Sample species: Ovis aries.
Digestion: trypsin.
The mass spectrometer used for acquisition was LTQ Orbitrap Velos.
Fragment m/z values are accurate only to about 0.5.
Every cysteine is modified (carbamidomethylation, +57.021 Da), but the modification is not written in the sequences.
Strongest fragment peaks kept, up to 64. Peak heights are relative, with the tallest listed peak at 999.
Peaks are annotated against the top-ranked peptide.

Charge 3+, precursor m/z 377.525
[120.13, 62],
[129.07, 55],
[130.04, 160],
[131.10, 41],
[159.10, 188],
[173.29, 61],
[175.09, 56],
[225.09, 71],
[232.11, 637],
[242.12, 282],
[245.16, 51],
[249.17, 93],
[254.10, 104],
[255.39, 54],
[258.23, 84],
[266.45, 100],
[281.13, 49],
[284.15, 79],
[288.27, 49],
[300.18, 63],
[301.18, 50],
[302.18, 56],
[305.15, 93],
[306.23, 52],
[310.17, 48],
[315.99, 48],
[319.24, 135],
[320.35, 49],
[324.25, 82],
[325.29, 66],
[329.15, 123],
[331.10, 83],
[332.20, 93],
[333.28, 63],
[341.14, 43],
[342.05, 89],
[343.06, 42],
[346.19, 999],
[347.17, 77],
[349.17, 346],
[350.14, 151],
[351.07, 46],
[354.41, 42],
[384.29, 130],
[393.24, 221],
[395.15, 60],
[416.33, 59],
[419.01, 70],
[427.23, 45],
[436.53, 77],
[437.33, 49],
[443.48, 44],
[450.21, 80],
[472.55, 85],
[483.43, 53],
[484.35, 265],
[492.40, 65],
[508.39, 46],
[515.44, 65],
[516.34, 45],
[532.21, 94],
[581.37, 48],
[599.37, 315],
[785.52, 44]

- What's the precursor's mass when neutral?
  1129.553 Da; that is (m/z − 1.00728) times 3.

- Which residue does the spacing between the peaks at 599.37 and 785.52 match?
  The gap amounts to 186.15; the matching residue is tryptophan (W) at residue mass 186.08.

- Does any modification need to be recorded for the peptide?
  No, nothing to report.

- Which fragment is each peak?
  y1 at 175.09, y2 at 232.11, y3 at 346.19, y4 at 532.21, y4++ at 266.45, y5++ at 324.25, b2 at 242.12, b4 at 484.35, b5 at 599.37, b5++ at 300.18, b6 at 785.52, b6++ at 393.24, b7++ at 450.21, y3-NH3 at 329.15, b2-NH3 at 225.09, b6-H2O++ at 384.29, immonium W at 159.10

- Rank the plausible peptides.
  IQLEDWNGR
Est. probability: 0.99

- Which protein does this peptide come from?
  Fibrinogen gamma chain (JEQ12_007052, A0A835ZR75), residues 322 to 330; number of other genes with the same peptide: 1.